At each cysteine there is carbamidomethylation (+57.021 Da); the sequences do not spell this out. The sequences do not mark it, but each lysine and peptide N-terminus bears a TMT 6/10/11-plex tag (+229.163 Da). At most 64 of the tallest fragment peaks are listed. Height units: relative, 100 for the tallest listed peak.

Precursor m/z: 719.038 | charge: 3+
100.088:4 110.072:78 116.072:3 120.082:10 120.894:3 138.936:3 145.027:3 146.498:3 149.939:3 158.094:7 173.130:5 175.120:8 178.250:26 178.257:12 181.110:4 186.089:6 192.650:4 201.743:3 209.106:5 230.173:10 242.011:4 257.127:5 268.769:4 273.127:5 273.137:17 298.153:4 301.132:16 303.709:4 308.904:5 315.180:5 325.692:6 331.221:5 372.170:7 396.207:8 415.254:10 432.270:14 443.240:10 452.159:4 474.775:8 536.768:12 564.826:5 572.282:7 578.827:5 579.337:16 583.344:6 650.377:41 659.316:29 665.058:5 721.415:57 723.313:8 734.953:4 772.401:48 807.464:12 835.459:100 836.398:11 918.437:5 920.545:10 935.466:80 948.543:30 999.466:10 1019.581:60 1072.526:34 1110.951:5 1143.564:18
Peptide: TTFAANLAHYLSEQGM[Oxidation]R
How sure: 99%
PTMs: oxidation on M16
Molecular formula: C91[13C]4H148N25[15N]O29S
Calculated monoisotopic mass: 2154.0731 Da
Matched intensity: 82%
Source protein: Cobyrinic acid ac-diamide synthase (Dhaf_2799, B8FXA4)
Residues: 14-30
Organism: Desulfitobacterium hafniense
Assignments: 175.120 y1, 723.313 y6, 836.398 y7, 999.466 y8, 331.221 b1, 432.270 b2, 579.337 b3, 650.377 b4, 721.415 b5, 835.459 b6, 948.543 b7, 1019.581 b8, 578.827 b9++, 158.094 y1-NH3, 315.180 y3-CH4SO, 443.240 y4-CH4SO, 572.282 y5-CH4SO, 659.316 y6-CH4SO, 772.401 y7-CH4SO, 935.466 y8-CH4SO, 1072.526 y9-CH4SO, 1143.564 y10-CH4SO, 807.464 a6, 920.545 a7, 181.110 internal AH-CO, 186.089 internal AN, 209.106 internal AH, 257.127 internal AAN, 273.137 internal HY-CO, 301.132 internal HY, 372.170 internal AHY, 110.072 imm. H, 120.082 imm. F, 230.173 cleaved tag

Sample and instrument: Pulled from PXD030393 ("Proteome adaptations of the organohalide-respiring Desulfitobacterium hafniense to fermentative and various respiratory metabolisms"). Sample: Desulfitobacterium hafniense DCB-2. The sample: strain: DCB-2; material: cells; extract: OFF-Gel peptide fraction; fraction: 09. The proteins underwent trypsin digestion. Acquisition details: instrument Orbitrap Fusion Lumos, fragmentation HCD.